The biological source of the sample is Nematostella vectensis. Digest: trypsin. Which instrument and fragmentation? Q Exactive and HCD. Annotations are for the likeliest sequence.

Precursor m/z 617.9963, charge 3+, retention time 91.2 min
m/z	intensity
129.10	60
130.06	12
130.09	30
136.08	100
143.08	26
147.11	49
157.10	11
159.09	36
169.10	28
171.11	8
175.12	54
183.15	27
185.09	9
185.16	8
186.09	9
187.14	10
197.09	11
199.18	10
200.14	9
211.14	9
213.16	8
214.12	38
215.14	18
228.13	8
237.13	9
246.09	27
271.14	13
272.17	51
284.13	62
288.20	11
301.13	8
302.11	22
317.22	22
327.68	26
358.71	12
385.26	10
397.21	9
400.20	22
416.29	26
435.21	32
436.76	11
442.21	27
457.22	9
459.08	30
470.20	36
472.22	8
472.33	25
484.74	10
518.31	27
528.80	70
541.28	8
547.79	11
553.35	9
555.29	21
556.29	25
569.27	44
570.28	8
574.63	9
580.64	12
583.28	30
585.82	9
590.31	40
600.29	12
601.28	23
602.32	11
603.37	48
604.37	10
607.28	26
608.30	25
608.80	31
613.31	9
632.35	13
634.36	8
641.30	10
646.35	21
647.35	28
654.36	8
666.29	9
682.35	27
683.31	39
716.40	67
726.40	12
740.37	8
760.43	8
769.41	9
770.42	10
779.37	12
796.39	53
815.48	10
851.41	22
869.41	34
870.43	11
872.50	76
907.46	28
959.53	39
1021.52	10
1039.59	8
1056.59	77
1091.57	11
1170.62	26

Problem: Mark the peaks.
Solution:
y1 +K 147.11
y3 +GI 317.22
y4 +V 416.29
y5 +H 553.35
y6 +Y 716.40
y6^2+ 358.71
y7 +V 815.48
y8 +G 872.50
y8^2+ 436.76
y9 +S 959.53
y10 +P 1056.59
y10^2+ 528.80
y11 +N 1170.62
y11^2+ 585.82
b2 +IP 211.14
b4 +AD 397.21
b5 +W 583.28
b6 +V 682.35
b7 +N 796.39
y1-18 129.10
y1-17 130.09
b7-17 779.37
a2 183.15
a6 654.36
int(PAD) 284.13
int(WVN) 400.20
int(GVYH) 457.22
int(PADW) 470.20
int(ADWV) 472.22
int(PADWV) 569.27
int(PSGVYH) 641.30
int(PADWVN) 683.31
immonium Y 136.08
immonium W 159.09

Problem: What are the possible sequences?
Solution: IPADWVNPSGVYHVGIK
Posterior probability: 0.99

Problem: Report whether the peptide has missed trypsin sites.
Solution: Zero.